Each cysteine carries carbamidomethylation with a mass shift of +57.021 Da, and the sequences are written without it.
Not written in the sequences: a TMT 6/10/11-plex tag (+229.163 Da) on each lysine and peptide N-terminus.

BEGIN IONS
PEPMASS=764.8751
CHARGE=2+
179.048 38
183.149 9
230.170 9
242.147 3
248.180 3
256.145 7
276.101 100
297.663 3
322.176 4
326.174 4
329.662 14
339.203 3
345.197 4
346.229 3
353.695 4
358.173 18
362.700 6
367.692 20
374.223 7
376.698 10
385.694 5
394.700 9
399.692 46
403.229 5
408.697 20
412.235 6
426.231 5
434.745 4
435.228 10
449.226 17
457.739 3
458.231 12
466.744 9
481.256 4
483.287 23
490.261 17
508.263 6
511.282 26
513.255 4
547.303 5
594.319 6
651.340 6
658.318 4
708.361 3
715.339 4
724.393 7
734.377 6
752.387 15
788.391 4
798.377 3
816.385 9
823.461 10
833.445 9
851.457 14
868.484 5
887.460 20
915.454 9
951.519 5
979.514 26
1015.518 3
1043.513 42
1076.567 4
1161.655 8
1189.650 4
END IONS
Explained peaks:
276.101 → y2
399.692 → b6-18(2+)
1043.513 → b8
179.048 → y1
511.282 → b3
979.514 → b8-64
483.287 → a3
408.697 → b6(2+)
887.460 → a7
449.226 → b7-18(2+)
752.387 → b6-64
851.457 → b7-64
458.231 → b7(2+)
816.385 → b6
230.170 → tag ion
915.454 → b7
374.223 → b2
594.319 → b4-64
651.340 → b5-64
426.231 → internal TVQP
513.255 → b8-18(2+)
1076.567 → b9-64
1189.650 → b10-64
788.391 → a6
658.318 → b4
715.339 → b5
339.203 → internal QPI
1015.518 → a8
346.229 → a2
798.377 → b6-18
Best match: GSHM[Oxidation]GTVQPIPC
Posterior probability: 99%
Modified residues: oxidation on M4
Precursor error: -1.3 ppm
Matched intensity: 67%
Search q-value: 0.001
Source protein: Constitutive coactivator of PPAR-gamma-like protein 1 (FAM120A, Q6A0A9)
Location: 518-529
Taxon: Mus musculus
Measured neutral mass: 1527.736 Da
Termini: one end was not made by the enzyme

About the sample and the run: The biological material was derived from Mus musculus. Sample details: strain: C57BL/6J; genotype: wild type. Peptides were generated by digestion with trypsin. The instrument in this experiment was Orbitrap Fusion Lumos.